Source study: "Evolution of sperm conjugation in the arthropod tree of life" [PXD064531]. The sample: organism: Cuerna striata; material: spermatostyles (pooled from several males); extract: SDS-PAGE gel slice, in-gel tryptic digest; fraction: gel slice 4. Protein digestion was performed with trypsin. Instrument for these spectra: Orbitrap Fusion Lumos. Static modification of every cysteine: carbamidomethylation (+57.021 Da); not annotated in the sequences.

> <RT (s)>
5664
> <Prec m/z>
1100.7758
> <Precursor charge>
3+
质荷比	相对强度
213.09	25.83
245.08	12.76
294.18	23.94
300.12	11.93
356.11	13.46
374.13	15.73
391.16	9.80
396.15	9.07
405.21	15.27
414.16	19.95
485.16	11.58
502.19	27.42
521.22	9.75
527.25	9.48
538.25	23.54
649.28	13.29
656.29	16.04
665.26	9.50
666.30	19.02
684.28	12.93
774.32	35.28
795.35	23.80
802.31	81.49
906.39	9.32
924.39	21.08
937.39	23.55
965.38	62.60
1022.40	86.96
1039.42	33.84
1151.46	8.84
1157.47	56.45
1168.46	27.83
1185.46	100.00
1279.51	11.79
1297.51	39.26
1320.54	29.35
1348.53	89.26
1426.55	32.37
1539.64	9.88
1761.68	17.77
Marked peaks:
y2: 294.18
y4: 538.25
y5: 666.30
y6: 795.35
y7: 924.39
y8: 1039.42
y9: 1168.46
y10: 1297.51
y11: 1426.55
y12: 1539.64
b3: 374.13
b4: 502.19
b5: 665.26
b6: 802.31
b7: 965.38
b8: 1022.40
b9: 1185.46
b10: 1348.53
b14: 1761.68
y3-H2O: 405.21
y5-NH3: 649.28
y7-H2O: 906.39
y10-H2O: 1279.51
a6: 774.32
a7: 937.39
a9: 1157.47
a10: 1320.54
PD internal: 213.09
ED internal: 245.08
PDS internal: 300.12
FDQ internal: 391.16
PDSN internal: 414.16
YHYG internal: 521.22
PDSNL internal: 527.25
PDSNLE internal: 656.29
Possible sequences:
1) (-17.03)-QFDQYHYGYYPDSNLEEEDEEQDEFK, probability 99%
Modifications: cyclisation to pyroglutamate on the N-terminus | Elemental formula: C147H190N32O56 | Monoisotopic mass: 3299.3003 Da | Precursor error: +1.6 ppm | Intensity explained: 95% | Backbone bonds with an ion: 18 of 25 | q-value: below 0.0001 | Protein: Uncharacterized protein (g.34836, A0A1B6EXP5)